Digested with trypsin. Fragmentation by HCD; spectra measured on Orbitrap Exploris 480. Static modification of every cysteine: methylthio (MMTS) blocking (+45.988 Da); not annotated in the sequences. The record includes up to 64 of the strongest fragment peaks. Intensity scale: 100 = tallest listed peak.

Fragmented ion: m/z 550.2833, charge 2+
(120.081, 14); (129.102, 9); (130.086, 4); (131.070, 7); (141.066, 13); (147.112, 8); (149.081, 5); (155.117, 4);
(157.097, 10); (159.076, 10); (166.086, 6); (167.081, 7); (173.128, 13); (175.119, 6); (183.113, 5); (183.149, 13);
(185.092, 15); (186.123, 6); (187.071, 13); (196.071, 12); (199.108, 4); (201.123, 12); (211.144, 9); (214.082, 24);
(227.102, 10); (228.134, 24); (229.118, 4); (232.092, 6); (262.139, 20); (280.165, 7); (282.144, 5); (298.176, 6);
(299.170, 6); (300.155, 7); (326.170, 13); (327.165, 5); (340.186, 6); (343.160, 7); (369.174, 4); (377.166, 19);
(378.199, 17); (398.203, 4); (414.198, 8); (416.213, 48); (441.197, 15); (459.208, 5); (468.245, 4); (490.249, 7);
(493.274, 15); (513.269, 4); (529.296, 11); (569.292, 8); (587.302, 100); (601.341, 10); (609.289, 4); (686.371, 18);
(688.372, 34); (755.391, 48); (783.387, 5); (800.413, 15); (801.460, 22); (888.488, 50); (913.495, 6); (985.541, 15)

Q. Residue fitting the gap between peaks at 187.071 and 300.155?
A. The gap comes to 113.084. The residue that fits is leucine or isoleucine (L/I), residue mass 113.084.

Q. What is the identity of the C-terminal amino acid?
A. Lysine [K].

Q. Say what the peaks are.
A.
  147.112 y1 +K
  262.139 y2 +D
  377.166 y3 +D
  490.249 y4 +L
  587.302 y5 +P
  686.371 y6 +V
  800.413 y7 +N
  913.495 y8 +L
  187.071 b2 +AD
  300.155 b3 +L
  414.198 b4 +N
  513.269 b5 +V
  129.102 y1-H2O
  130.086 y1-NH3
  569.292 y5-H2O
  783.387 y7-NH3
  282.144 b3-H2O
  159.076 a2
  326.170 internal-PLD
  343.160 internal-DLN
  441.197 internal-PLDD

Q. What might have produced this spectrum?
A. ADLNVPLDDK
Confidence in the match: secure, 99%
Not ruled out: none found
Probably co-isolated: IPSLSANIQR, charge 2, m/z 549.82; its peaks: y1 175.119, b2 211.144, b3 298.176, y5 601.341, y6 688.372, y7 801.460, y8 888.488, y9 985.541